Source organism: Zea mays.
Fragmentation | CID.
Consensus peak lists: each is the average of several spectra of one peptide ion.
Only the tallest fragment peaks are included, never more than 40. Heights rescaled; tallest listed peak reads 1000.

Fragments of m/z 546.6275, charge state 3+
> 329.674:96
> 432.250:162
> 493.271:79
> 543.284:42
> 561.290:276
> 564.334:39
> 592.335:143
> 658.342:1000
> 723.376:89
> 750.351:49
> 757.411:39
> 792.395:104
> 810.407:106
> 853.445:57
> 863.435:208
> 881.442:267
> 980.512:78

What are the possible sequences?
LLEHVMSAVPEGISR
Confidence in the match: near certain, 99%

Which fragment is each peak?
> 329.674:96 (y_6²⁺)
> 432.250:162 (y_4)
> 493.271:79 (b_4)
> 543.284:42 (y_5-H2O)
> 561.290:276 (y_5)
> 564.334:39 (a_5)
> 592.335:143 (b_5)
> 658.342:1000 (y_6)
> 723.376:89 (b_6)
> 750.351:49 (?)
> 757.411:39 (y_7)
> 792.395:104 (b_7-H2O)
> 810.407:106 (b_7)
> 853.445:57 (a_8)
> 863.435:208 (b_8-H2O)
> 881.442:267 (b_8)
> 980.512:78 (b_9)